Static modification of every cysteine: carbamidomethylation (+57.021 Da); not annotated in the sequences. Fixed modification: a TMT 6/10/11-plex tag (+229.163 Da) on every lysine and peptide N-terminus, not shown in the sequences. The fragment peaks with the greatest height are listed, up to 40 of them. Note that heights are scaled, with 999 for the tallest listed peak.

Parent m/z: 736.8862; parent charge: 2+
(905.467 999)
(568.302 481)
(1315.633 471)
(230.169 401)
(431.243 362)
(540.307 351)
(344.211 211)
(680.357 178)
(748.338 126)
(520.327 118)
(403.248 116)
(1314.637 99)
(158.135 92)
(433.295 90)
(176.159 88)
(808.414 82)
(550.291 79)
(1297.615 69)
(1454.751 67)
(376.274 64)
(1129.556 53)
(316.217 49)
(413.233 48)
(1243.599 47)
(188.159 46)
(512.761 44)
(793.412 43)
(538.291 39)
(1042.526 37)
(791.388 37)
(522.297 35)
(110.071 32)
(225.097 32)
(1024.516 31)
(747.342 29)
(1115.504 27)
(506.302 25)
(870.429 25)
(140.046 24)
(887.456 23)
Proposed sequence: NSHPQCSGK (99%)
Formula: C55[13C]8H103N17[15N]2O19S; Precursor error: -2.0 ppm; Bonds covered: 8 of 8; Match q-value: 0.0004; Species: Nematostella vectensis; Order not shown by the fragments: none
Fragment ions:
376.274  y1
433.295  y2
520.327  y3
680.357  y4
808.414  y5
905.467  y6
1042.526  y7
1129.556  y8
344.211  b1
431.243  b2
568.302  b3
793.412  b5
791.388  y5-NH3
887.456  y6-H2O
1024.516  y7-H2O
512.761  y7-H2O^2
413.233  b2-H2O
550.291  b3-H2O
316.217  a1
403.248  a2
540.307  a3
225.097  SH internal
110.071  H immonium
230.169  intact tag

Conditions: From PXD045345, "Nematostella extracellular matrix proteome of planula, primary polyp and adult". The biological source of the sample is Nematostella vectensis. Sample details: material: decellularized mesoglea (extracellular matrix). The peptides result from digestion with trypsin. Spectra from Q Exactive.